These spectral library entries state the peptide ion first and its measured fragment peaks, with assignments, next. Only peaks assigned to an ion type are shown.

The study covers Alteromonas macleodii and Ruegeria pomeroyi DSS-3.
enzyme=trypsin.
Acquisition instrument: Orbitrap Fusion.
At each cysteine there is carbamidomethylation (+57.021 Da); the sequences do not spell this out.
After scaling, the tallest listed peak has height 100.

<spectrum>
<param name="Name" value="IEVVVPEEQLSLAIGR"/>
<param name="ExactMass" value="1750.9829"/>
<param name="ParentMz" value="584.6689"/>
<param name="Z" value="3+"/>
<peakList>
  <pt mz="158.092" intensity="10" label="y1-NH3"/>
  <pt mz="175.119" intensity="46" label="y1"/>
  <pt mz="215.117" intensity="3" label="y2-NH3"/>
  <pt mz="215.139" intensity="31" label="a2"/>
  <pt mz="232.141" intensity="14" label="y2"/>
  <pt mz="242.150" intensity="8" label="internal AIG"/>
  <pt mz="243.134" intensity="58" label="b2"/>
  <pt mz="328.186" intensity="40" label="internal EVV"/>
  <pt mz="342.203" intensity="44" label="b3"/>
  <pt mz="345.224" intensity="23" label="y3"/>
  <pt mz="356.146" intensity="24" label="internal PEE"/>
  <pt mz="413.275" intensity="10" label="a4"/>
  <pt mz="416.261" intensity="46" label="y4"/>
  <pt mz="427.256" intensity="10" label="internal EVVV"/>
  <pt mz="441.271" intensity="40" label="b4"/>
  <pt mz="484.204" intensity="30" label="internal PEEQ"/>
  <pt mz="529.346" intensity="36" label="y5"/>
  <pt mz="540.341" intensity="19" label="b5"/>
  <pt mz="597.287" intensity="8" label="internal PEEQL"/>
  <pt mz="606.832" intensity="16" label="y11 2+"/>
  <pt mz="616.378" intensity="100" label="y6"/>
  <pt mz="729.455" intensity="42" label="y7"/>
  <pt mz="766.441" intensity="4" label="b7"/>
  <pt mz="840.496" intensity="4" label="y8-NH3"/>
  <pt mz="857.520" intensity="15" label="y8"/>
  <pt mz="969.541" intensity="3" label="y9-NH3"/>
  <pt mz="986.564" intensity="8" label="y9"/>
  <pt mz="1115.606" intensity="3" label="y10"/>
  <pt mz="1212.659" intensity="10" label="y11"/>
</peakList>
</spectrum>
Probability: 0.99

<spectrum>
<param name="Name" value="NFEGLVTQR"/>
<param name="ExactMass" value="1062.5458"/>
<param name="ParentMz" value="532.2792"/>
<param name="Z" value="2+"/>
<peakList>
  <pt mz="158.092" intensity="6" label="y1-NH3"/>
  <pt mz="175.119" intensity="33" label="y1"/>
  <pt mz="234.123" intensity="100" label="a2"/>
  <pt mz="244.110" intensity="5" label="b2-H2O"/>
  <pt mz="245.092" intensity="21" label="b2-NH3"/>
  <pt mz="262.118" intensity="28" label="b2"/>
  <pt mz="286.150" intensity="6" label="y2-NH3"/>
  <pt mz="303.177" intensity="6" label="y2"/>
  <pt mz="329.181" intensity="25" label="internal VTQ"/>
  <pt mz="374.133" intensity="6" label="b3-NH3"/>
  <pt mz="387.197" intensity="10" label="y3-NH3"/>
  <pt mz="391.160" intensity="13" label="b3"/>
  <pt mz="404.225" intensity="28" label="y3"/>
  <pt mz="486.269" intensity="4" label="y4-NH3"/>
  <pt mz="503.293" intensity="38" label="y4"/>
  <pt mz="616.377" intensity="12" label="y5"/>
  <pt mz="673.397" intensity="97" label="y6"/>
  <pt mz="784.432" intensity="15" label="y7-H2O"/>
  <pt mz="802.440" intensity="96" label="y7"/>
  <pt mz="949.505" intensity="4" label="y8"/>
</peakList>
</spectrum>
Probability: 0.99

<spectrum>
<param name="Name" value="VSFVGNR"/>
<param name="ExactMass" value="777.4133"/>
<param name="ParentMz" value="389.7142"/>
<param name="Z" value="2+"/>
<peakList>
  <pt mz="157.108" intensity="2" label="y1-H2O"/>
  <pt mz="158.092" intensity="14" label="y1-NH3"/>
  <pt mz="159.113" intensity="36" label="a2"/>
  <pt mz="169.097" intensity="4" label="b2-H2O"/>
  <pt mz="172.072" intensity="3" label="internal GN"/>
  <pt mz="175.119" intensity="46" label="y1"/>
  <pt mz="187.108" intensity="22" label="b2"/>
  <pt mz="207.113" intensity="21" label="internal SF-CO"/>
  <pt mz="219.149" intensity="22" label="internal FV-CO"/>
  <pt mz="235.108" intensity="11" label="internal SF"/>
  <pt mz="247.144" intensity="6" label="internal FV"/>
  <pt mz="271.142" intensity="2" label="internal VGN"/>
  <pt mz="272.135" intensity="9" label="y2-NH3"/>
  <pt mz="289.161" intensity="3" label="y2"/>
  <pt mz="296.664" intensity="3" label="y5 2+"/>
  <pt mz="304.165" intensity="2" label="internal FVG"/>
  <pt mz="316.165" intensity="13" label="b3-H2O"/>
  <pt mz="329.157" intensity="16" label="y3-NH3"/>
  <pt mz="334.177" intensity="3" label="b3"/>
  <pt mz="346.183" intensity="76" label="y3"/>
  <pt mz="428.224" intensity="9" label="y4-NH3"/>
  <pt mz="445.252" intensity="71" label="y4"/>
  <pt mz="575.292" intensity="5" label="y5-NH3"/>
  <pt mz="592.320" intensity="86" label="y5"/>
  <pt mz="661.342" intensity="10" label="y6-H2O"/>
  <pt mz="679.351" intensity="100" label="y6"/>
</peakList>
</spectrum>
Probability: 0.99

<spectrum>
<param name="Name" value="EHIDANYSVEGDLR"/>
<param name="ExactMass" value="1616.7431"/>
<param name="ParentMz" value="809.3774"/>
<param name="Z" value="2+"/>
<peakList>
  <pt mz="158.092" intensity="3" label="y1-NH3"/>
  <pt mz="175.119" intensity="20" label="y1"/>
  <pt mz="223.155" intensity="6" label="internal HI-CO"/>
  <pt mz="239.113" intensity="4" label="a2"/>
  <pt mz="249.098" intensity="100" label="b2-H2O"/>
  <pt mz="251.150" intensity="5" label="internal HI"/>
  <pt mz="267.108" intensity="94" label="b2"/>
  <pt mz="288.202" intensity="92" label="y2"/>
  <pt mz="301.113" intensity="3" label="internal DAN"/>
  <pt mz="362.181" intensity="10" label="b3-H2O"/>
  <pt mz="380.193" intensity="33" label="b3"/>
  <pt mz="460.251" intensity="13" label="y4"/>
  <pt mz="477.209" intensity="16" label="b4-H2O"/>
  <pt mz="495.217" intensity="4" label="b4"/>
  <pt mz="548.243" intensity="5" label="b5-H2O"/>
  <pt mz="589.293" intensity="11" label="y5"/>
  <pt mz="662.290" intensity="6" label="b6-H2O"/>
  <pt mz="688.357" intensity="5" label="y6"/>
  <pt mz="775.392" intensity="24" label="y7"/>
  <pt mz="800.374" intensity="4" label="prec-H2O 2+"/>
  <pt mz="825.352" intensity="5" label="b7-H2O"/>
  <pt mz="938.450" intensity="16" label="y8"/>
  <pt mz="1052.490" intensity="25" label="y9"/>
  <pt mz="1123.538" intensity="35" label="y10"/>
  <pt mz="1221.545" intensity="4" label="y11-NH3"/>
  <pt mz="1238.570" intensity="61" label="y11"/>
  <pt mz="1351.645" intensity="45" label="y12"/>
</peakList>
</spectrum>
Probability: 0.99

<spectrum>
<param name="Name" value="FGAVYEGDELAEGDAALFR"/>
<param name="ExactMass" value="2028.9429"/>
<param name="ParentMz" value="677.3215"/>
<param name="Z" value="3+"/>
<peakList>
  <pt mz="158.092" intensity="7" label="y1-NH3"/>
  <pt mz="175.119" intensity="64" label="y1"/>
  <pt mz="205.097" intensity="32" label="b2"/>
  <pt mz="228.135" intensity="9" label="internal GAV"/>
  <pt mz="244.093" intensity="15" label="internal GDA"/>
  <pt mz="258.109" intensity="5" label="internal AEG"/>
  <pt mz="276.135" intensity="48" label="b3"/>
  <pt mz="284.087" intensity="15" label="internal EGD-H2O"/>
  <pt mz="302.098" intensity="15" label="internal EGD"/>
  <pt mz="305.160" intensity="7" label="y2-NH3"/>
  <pt mz="322.187" intensity="28" label="y2"/>
  <pt mz="347.208" intensity="19" label="a4"/>
  <pt mz="375.202" intensity="8" label="b4"/>
  <pt mz="435.272" intensity="32" label="y3"/>
  <pt mz="506.309" intensity="48" label="y4"/>
  <pt mz="538.268" intensity="5" label="b5"/>
  <pt mz="577.344" intensity="84" label="y5"/>
  <pt mz="692.370" intensity="24" label="y6"/>
  <pt mz="749.394" intensity="100" label="y7"/>
  <pt mz="839.360" intensity="8" label="b8"/>
  <pt mz="860.422" intensity="16" label="y8-H2O"/>
  <pt mz="878.436" intensity="77" label="y8"/>
  <pt mz="949.475" intensity="61" label="y9"/>
  <pt mz="968.395" intensity="29" label="b9"/>
  <pt mz="1062.561" intensity="7" label="y10"/>
  <pt mz="1081.492" intensity="8" label="b10"/>
</peakList>
</spectrum>
Probability: 0.99

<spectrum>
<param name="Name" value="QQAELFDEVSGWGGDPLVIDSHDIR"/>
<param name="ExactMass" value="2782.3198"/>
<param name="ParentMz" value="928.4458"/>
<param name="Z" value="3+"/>
<peakList>
  <pt mz="159.092" intensity="66" label="Imm-W"/>
  <pt mz="175.119" intensity="25" label="y1"/>
  <pt mz="183.149" intensity="22" label="internal PL-CO"/>
  <pt mz="201.087" intensity="40" label="internal AE"/>
  <pt mz="211.143" intensity="23" label="internal PL"/>
  <pt mz="213.087" intensity="7" label="internal DP"/>
  <pt mz="239.114" intensity="12" label="b2-H2O"/>
  <pt mz="240.098" intensity="35" label="b2-NH3"/>
  <pt mz="245.077" intensity="15" label="internal DE"/>
  <pt mz="257.124" intensity="18" label="b2"/>
  <pt mz="263.102" intensity="6" label="internal FD"/>
  <pt mz="288.203" intensity="82" label="y2"/>
  <pt mz="311.136" intensity="44" label="b3-NH3"/>
  <pt mz="314.170" intensity="18" label="y5 2+"/>
  <pt mz="326.170" intensity="15" label="internal DPL"/>
  <pt mz="403.229" intensity="15" label="y3"/>
  <pt mz="428.213" intensity="5" label="y7 2+"/>
  <pt mz="439.194" intensity="14" label="b4-H2O"/>
  <pt mz="440.176" intensity="41" label="b4-NH3"/>
  <pt mz="540.285" intensity="15" label="y4"/>
  <pt mz="552.276" intensity="7" label="b5-H2O"/>
  <pt mz="553.266" intensity="21" label="b5-NH3"/>
  <pt mz="582.823" intensity="32" label="y10 2+"/>
  <pt mz="627.320" intensity="54" label="y5"/>
  <pt mz="700.334" intensity="11" label="b6-NH3"/>
  <pt mz="742.345" intensity="39" label="y6"/>
  <pt mz="814.385" intensity="14" label="b7-H2O"/>
  <pt mz="855.427" intensity="68" label="y7"/>
  <pt mz="943.416" intensity="13" label="b8-H2O"/>
  <pt mz="944.412" intensity="13" label="b8-NH3"/>
  <pt mz="954.503" intensity="36" label="y8"/>
  <pt mz="1164.641" intensity="100" label="y10"/>
  <pt mz="1279.669" intensity="6" label="y11"/>
  <pt mz="1336.688" intensity="14" label="y12"/>
  <pt mz="1393.720" intensity="44" label="y13"/>
  <pt mz="1601.698" intensity="7" label="b15-H2O"/>
  <pt mz="1602.679" intensity="13" label="b15-NH3"/>
  <pt mz="1636.801" intensity="11" label="y15"/>
  <pt mz="1723.825" intensity="6" label="y16"/>
</peakList>
</spectrum>
Probability: 0.99